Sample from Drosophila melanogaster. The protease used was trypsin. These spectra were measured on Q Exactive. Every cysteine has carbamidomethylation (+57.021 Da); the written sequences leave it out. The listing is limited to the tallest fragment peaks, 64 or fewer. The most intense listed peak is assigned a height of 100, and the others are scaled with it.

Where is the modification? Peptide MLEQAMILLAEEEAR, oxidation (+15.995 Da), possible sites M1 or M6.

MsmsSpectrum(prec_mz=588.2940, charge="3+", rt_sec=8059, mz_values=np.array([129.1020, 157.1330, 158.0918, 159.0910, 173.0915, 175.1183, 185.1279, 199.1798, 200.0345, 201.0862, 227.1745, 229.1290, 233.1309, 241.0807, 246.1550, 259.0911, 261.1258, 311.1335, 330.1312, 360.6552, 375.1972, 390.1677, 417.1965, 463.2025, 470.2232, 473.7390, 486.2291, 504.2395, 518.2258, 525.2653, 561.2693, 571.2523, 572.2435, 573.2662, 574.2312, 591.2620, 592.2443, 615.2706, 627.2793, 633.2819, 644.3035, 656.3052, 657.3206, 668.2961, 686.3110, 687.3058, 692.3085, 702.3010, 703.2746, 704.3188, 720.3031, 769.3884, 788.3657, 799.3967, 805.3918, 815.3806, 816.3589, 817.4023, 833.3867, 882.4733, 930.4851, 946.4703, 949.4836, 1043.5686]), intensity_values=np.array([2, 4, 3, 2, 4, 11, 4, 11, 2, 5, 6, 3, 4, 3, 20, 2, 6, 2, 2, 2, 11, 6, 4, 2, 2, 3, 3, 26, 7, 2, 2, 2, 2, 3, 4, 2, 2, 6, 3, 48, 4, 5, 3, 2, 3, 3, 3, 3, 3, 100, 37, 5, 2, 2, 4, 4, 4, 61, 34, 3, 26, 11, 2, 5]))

The residue carrying it is M1: M(ox)LEQAMILLAEEEAR. When tested against b2+ at 261.1258, b3+ at 390.1677 and b4+ at 518.2258, the placement at M1 holds and the placement at M6 does not.

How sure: near certain
Annotation: 157.1330 int(LA-CO); 158.0918 y1-NH3+; 173.0915 int(AE-CO); 175.1183 y1+; 185.1279 int(LA); 199.1798 int(IL-CO); 201.0862 int(AE); 227.1745 int(IL); 229.1290 y2-NH3+; 233.1309 a2+; 241.0807 int(EE-H2O); 246.1550 y2+; 259.0911 int(EE); 261.1258 b2+; 330.1312 int(AEE); 375.1972 y3+; 390.1677 b3+; 486.2291 y4-H2O+; 504.2395 y4+; 518.2258 b4+; 525.2653 b5-CH4SO+; 571.2523 b5-H2O+; 615.2706 y5-H2O+; 633.2819 y5+; 656.3052 b6-CH4SO+; 686.3110 y6-H2O+; 692.3085 a6+; 703.2746 b6-NH3+; 704.3188 y6+; 720.3031 b6+; 769.3884 b7-CH4SO+; 799.3967 y7-H2O+; 805.3918 a7+; 815.3806 b7-H2O+; 816.3589 b7-NH3+; 817.4023 y7+; 833.3867 b7+; 882.4733 b8-CH4SO+; 930.4851 y8+; 946.4703 b8+; 1043.5686 y9+